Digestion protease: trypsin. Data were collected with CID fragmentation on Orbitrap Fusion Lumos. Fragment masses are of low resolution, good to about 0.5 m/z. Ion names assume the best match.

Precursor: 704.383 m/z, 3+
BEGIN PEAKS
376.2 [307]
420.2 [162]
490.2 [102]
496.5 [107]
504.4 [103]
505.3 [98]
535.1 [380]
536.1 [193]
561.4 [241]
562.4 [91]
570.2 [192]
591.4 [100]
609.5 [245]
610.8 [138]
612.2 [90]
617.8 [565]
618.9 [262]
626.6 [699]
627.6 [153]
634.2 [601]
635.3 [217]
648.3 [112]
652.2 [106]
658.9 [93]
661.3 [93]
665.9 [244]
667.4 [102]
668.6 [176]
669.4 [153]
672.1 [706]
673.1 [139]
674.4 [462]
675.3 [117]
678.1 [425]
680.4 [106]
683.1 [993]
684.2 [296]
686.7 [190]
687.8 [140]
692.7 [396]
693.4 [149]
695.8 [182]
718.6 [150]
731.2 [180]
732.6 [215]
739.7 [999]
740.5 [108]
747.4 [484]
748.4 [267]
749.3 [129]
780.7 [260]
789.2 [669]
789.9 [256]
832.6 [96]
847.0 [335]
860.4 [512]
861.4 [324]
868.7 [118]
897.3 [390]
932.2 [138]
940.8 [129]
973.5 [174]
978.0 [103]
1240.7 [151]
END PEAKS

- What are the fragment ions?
  739.7 = b10^2+ | 683.1 = b9^2+ | 626.6 = b8^2+ | 789.2 = b11^2+ | 634.2 = y6 | 860.4 = y8 | 747.4 = y7 | 897.3 = b13^2+ | 535.1 = y5 | 861.4 = y8 iso1 | 635.3 = y6 iso1 | 973.5 = y9 | 420.2 = y4 | 940.8 = b14^2+ | 591.4 = a3

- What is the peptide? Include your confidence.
  FK[+229.1629]NENFEIIIVDTSGR (prob. 99%)

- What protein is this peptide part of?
  Signal recognition particle subunit SRP54 (SRP54, P61011), residues 179 to 194.

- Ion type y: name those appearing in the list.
  y4, y5, y6, y7, y8 and y9.